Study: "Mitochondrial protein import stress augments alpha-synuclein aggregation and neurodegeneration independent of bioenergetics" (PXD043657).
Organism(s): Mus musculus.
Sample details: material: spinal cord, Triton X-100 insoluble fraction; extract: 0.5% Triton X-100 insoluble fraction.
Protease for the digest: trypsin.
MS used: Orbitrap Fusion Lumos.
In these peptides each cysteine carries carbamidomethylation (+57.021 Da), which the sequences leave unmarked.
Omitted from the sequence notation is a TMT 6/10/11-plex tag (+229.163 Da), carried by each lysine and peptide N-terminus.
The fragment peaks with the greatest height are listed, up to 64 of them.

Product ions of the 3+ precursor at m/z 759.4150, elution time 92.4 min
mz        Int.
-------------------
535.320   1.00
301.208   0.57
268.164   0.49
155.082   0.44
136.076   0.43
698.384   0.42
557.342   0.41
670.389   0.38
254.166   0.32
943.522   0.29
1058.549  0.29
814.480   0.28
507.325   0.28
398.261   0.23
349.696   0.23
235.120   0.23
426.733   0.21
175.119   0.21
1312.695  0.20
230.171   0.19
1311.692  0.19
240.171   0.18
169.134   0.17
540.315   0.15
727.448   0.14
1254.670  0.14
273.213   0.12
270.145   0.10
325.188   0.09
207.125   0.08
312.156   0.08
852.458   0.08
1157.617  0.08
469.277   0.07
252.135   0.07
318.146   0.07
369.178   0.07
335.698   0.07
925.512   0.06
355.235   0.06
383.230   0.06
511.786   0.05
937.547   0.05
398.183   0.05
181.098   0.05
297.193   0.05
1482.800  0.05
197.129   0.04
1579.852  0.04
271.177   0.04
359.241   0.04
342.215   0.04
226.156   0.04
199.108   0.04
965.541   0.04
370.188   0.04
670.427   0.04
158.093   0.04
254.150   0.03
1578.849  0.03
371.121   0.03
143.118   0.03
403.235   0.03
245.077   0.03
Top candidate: APHYPGIGPVDESGIPTAIR (confident)
Molecular formula: C100[13C]4H163N26[15N]O30; Calculated mass: 2275.2164 Da; Backbone bonds with an ion: 16 of 19; Source protein: Sorbin and SH3 domain-containing protein 2 (Sorbs2, Q3UTJ2); Location: 169-188; Taxon: Mus musculus
Fragment annotation: 136.08 (immonium Y); 155.08 (PG internal); 158.09 (y(1)-NH3); 169.13 (PV-CO internal); 175.12 (y(1)); 181.10 (PT-H2O internal); 197.13 (PV internal); 199.11 (PT internal); 207.13 (PH-CO internal); 230.17 (intact tag); 235.12 (PH internal); 245.08 (DE internal); 252.14 (PTA-H2O internal); 254.15 (GPV internal); 268.16 (b(3)^2+); 270.15 (PTA internal); 271.18 (y(2)-NH3); 273.21 (a(1)); 301.21 (b(1)); 312.16 (PVD internal); 318.15 (YPG internal); 325.19 (PGIG internal); 342.22 (y(3)-NH3); 349.70 (b(4)^2+); 359.24 (y(3)); 369.18 (GPVD internal); 383.23 (IPTA internal); 398.18 (PHY internal); 398.26 (b(2)); 426.73 (b(6)^2+); 507.33 (a(3)); 511.79 (b(8)^2+); 535.32 (b(3)); 540.32 (y(5)-NH3); 557.34 (y(5)); 670.39 (a(4)); 670.43 (y(6)); 698.38 (b(4)); 727.45 (y(7)); 814.48 (y(8)); 852.46 (b(6)); 925.51 (y(9)-H2O); 937.55 (a(7)); 943.52 (y(9)); 965.54 (b(7)); 1058.55 (y(10)); 1157.62 (y(11)); 1254.67 (y(12)); 1311.69 (y(13)); 1312.70 (y(13) 13C); 1578.85 (y(16)); 1579.85 (y(16) 13C)